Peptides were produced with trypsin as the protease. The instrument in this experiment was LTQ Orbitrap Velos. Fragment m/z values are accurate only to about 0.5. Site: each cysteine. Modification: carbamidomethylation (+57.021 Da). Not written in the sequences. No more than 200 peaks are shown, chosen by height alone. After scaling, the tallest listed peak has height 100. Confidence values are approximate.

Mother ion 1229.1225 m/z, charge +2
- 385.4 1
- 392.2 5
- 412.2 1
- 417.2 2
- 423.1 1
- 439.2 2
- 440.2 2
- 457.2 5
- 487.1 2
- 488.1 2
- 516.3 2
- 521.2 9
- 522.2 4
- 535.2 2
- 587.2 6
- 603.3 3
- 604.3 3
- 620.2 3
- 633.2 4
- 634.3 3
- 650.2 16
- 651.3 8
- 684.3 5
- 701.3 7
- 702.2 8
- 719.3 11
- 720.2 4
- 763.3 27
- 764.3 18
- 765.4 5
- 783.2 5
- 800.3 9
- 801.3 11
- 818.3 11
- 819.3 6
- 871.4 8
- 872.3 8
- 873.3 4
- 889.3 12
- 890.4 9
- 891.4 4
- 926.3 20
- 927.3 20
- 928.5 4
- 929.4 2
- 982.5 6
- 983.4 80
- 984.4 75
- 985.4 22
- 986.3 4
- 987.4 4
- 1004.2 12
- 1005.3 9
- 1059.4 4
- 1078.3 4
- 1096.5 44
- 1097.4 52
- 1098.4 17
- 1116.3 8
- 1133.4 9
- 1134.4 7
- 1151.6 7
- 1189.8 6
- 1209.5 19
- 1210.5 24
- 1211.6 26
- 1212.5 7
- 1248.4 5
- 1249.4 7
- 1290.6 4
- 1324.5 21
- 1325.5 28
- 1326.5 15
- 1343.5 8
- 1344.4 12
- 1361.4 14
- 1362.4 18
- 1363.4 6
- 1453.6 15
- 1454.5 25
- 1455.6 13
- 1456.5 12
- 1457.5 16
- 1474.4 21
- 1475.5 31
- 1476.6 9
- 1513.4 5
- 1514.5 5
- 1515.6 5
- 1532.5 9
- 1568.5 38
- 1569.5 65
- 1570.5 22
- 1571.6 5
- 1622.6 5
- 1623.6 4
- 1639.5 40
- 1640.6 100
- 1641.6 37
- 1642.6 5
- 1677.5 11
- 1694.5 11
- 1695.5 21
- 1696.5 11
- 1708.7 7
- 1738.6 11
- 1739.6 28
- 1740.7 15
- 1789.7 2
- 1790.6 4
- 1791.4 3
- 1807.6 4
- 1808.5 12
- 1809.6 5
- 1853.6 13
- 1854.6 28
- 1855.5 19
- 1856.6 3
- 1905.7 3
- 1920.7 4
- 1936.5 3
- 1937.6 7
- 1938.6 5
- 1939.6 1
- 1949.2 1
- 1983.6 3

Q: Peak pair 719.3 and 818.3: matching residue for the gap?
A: The spacing of 99.0 matches valine (V), whose residue mass is 99.1.

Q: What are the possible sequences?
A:
1) VGQTAFDVADEDILGYLEELQK(+4.03) (0.99)

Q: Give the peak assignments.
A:
* 983.4 = y_8
* 1096.5 = y_9
* 1639.5 = y_14
* 1568.5 = y_13
* 763.3 = y_6
* 1474.4 = b_14
* 1324.5 = y_11
* 926.3 = y_7
* 1209.5 = y_10
* 1457.5 = b_14-NH3
* 650.2 = y_5
* 1453.6 = y_12
* 1361.4 = b_13
* 1853.6 = y_16
* 889.3 = b_9
* 1004.2 = b_10
* 1344.4 = b_13-NH3
* 719.3 = b_7
* 801.3 = b_8-NH3
* 1677.5 = b_16-NH3
* 818.3 = b_8
* 1738.6 = y_15
* 1694.5 = b_16
* 1005.3 = b_10+i
* 890.4 = b_9+i
* 1133.4 = b_11
* 800.3 = b_8-H2O
* 521.2 = y_4
* 651.3 = y_5+i
* 702.2 = b_7-NH3
* 871.4 = b_9-H2O
* 1116.3 = b_11-NH3
* 1343.5 = b_13-H2O
* 1134.4 = b_11+i
* 701.3 = b_7-H2O
* 819.3 = b_8+i
* 587.2 = b_6-NH3
* 1248.4 = b_12
* 1513.4 = b_15-H2O
* 392.2 = y_3
* 1622.6 = y_14-NH3
* 457.2 = b_5
* 1790.6 = b_17-NH3
* 720.2 = b_7+i
* 522.2 = y_4+i
* 1807.6 = b_17
* 1623.6 = y_14-NH3+i
* 633.2 = y_5-NH3
* 1789.7 = b_17-H2O

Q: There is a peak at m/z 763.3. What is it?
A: The peak at m/z 763.3 is assigned to y_6, which represents the last 6 residues (LEELQK), charge 1+.

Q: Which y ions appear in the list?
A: y3, y4, y5, y6, y7, y8, y9, y10, y11, y12, y13, y14, y15 and y16.